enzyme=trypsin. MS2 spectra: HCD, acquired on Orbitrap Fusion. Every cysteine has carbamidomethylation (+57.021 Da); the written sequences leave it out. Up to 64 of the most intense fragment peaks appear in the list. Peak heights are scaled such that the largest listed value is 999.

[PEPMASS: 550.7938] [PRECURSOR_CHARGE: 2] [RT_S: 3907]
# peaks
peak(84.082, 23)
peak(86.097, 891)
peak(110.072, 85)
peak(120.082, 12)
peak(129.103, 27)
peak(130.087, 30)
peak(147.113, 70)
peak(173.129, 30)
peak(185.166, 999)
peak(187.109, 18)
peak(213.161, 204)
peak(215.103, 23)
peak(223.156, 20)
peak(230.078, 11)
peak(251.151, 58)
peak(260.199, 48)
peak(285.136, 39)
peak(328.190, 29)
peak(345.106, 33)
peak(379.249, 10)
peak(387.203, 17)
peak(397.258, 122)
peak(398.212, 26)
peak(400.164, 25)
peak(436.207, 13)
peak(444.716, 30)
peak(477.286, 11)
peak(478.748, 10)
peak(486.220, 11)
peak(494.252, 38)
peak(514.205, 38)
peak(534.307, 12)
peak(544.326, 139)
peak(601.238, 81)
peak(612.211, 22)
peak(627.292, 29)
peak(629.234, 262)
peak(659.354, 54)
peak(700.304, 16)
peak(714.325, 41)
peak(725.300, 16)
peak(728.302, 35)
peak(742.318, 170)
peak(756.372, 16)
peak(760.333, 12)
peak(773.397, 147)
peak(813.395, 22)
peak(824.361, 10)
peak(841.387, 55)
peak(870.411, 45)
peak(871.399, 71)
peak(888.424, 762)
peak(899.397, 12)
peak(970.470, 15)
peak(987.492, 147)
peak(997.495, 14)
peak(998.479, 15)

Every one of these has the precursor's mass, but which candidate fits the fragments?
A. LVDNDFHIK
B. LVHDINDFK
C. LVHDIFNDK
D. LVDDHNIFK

Answer: A
Compare the matched b and y ions: 14 for A, 6 for B, 6 for C and 9 for D.

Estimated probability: 99%
Peaks accounted for:
84.082 immonium K-NH3
86.097 immonium L/I
110.072 immonium H
120.082 immonium F
129.103 y1-H2O
130.087 y1-NH3
147.113 y1
185.166 a2
187.109 internal-VD-CO
213.161 b2
215.103 internal-VD
223.156 internal-HI-CO
230.078 internal-DN
251.151 internal-HI
260.199 y2
285.136 internal-FH
328.190 b3
345.106 internal-DND
379.249 y3-H2O
387.203 y6++
397.258 y3
400.164 internal-DFH
436.207 y7-NH3++
444.716 y7++
494.252 y8++
514.205 internal-NDFH
544.326 y4
659.354 y5
756.372 y6-NH3
773.397 y6
813.395 a7
824.361 b7-NH3
841.387 b7
870.411 y7-H2O
871.399 y7-NH3
888.424 y7
970.470 y8-NH3
987.492 y8